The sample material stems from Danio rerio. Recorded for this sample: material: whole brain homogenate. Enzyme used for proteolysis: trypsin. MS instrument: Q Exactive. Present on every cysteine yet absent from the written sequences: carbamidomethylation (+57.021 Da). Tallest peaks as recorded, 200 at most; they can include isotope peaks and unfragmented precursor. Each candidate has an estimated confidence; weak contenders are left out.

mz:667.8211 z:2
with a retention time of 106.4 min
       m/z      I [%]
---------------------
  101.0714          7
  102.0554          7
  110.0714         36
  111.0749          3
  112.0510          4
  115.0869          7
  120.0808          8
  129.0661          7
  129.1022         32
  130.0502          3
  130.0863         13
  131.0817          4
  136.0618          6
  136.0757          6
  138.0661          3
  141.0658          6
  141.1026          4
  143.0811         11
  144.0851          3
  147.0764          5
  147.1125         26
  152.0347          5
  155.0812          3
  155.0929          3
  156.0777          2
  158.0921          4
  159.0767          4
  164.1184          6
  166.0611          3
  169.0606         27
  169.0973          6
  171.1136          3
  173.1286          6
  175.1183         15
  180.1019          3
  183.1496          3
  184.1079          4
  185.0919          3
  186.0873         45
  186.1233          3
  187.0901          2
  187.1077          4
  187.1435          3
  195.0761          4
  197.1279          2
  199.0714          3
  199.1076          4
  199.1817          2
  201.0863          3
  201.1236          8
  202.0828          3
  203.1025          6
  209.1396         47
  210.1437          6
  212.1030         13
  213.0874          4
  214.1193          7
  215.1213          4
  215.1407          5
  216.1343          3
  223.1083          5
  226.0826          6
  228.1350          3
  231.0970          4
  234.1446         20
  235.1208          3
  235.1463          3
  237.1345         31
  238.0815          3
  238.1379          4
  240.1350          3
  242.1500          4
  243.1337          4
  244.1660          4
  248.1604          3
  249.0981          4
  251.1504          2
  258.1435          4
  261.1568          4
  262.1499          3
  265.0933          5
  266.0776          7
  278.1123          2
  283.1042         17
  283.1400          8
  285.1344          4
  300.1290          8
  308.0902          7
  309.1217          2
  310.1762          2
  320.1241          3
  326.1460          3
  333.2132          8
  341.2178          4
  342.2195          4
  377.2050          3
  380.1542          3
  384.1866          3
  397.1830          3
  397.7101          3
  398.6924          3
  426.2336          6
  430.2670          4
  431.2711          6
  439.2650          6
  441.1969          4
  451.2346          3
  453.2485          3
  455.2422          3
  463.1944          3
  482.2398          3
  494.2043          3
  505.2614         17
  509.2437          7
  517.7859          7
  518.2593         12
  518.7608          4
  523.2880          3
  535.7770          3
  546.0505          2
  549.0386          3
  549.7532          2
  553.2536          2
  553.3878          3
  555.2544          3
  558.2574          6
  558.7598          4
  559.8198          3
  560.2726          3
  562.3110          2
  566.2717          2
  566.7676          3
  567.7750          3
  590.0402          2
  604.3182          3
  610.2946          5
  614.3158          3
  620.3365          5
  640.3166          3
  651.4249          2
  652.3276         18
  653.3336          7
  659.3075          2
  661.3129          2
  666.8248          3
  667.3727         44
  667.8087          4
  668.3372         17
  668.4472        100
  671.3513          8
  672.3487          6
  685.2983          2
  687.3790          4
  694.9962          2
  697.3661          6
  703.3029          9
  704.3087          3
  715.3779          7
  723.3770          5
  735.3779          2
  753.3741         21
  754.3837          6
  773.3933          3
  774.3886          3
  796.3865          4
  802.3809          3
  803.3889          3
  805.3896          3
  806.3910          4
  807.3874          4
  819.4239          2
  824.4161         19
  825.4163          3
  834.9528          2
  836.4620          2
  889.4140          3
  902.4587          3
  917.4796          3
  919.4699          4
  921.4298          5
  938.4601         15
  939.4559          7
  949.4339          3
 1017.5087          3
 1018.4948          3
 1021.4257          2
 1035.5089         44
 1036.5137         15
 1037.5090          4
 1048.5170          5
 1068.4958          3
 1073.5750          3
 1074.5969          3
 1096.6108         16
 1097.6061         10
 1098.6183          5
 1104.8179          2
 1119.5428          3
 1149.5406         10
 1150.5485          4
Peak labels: 101.0714 [Imm-Q] | 120.0808 [Imm-F] | 129.1022 [y1-H2O] | 130.0863 [y1-NH3] | 147.1125 [y1] | 158.0921 [a2] | 169.0606 [b2-NH3] | 186.0873 [b2] | 187.0901 [b2 iso1] | 216.1343 [y2-H2O] | 234.1446 [y2] | 235.1463 [y2 iso1] | 283.1042 [b3-NH3] | 283.1400 [int PNA] | 300.1290 [b3] | 320.1241 [int FGD] | 326.1460 [int NPN] | 333.2132 [y3] | 380.1542 [b4-NH3] | 384.1866 [int PNAT] | 397.1830 [b4] | 494.2043 [b5-NH3] | 505.2614 [y5] | 518.2593 [y10^2] | 518.7608 [y10^2 iso1] | 566.2717 [y11-H2O^2] | 566.7676 [y11-NH3^2] | 652.3276 [y6] | 653.3336 [y6 iso1] | 659.3075 [p-NH3^2] | 753.3741 [y7] | 754.3837 [y7 iso1] | 807.3874 [y8-NH3] | 824.4161 [y8] | 825.4163 [y8 iso1] | 921.4298 [y9-NH3] | 938.4601 [y9] | 939.4559 [y9 iso1] | 1017.5087 [y10-H2O] | 1018.4948 [y10-NH3] | 1035.5089 [y10] | 1036.5137 [y10 iso1] | 1037.5090 [y10 iso2] | 1149.5406 [y11] | 1150.5485 [y11 iso1]
Best hit: GQNPNATFGDVSK [confident, 99%]
Modified residues: none; Cleavages seen: 10 of 12; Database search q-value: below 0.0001; Protein: TOX high mobility group box family member 2 isoform X1 (tox2, A0A8M6Z117); Measured neutral mass: 1333.628 Da; Residues whose order the peaks leave open: G1-Q2, G9-D10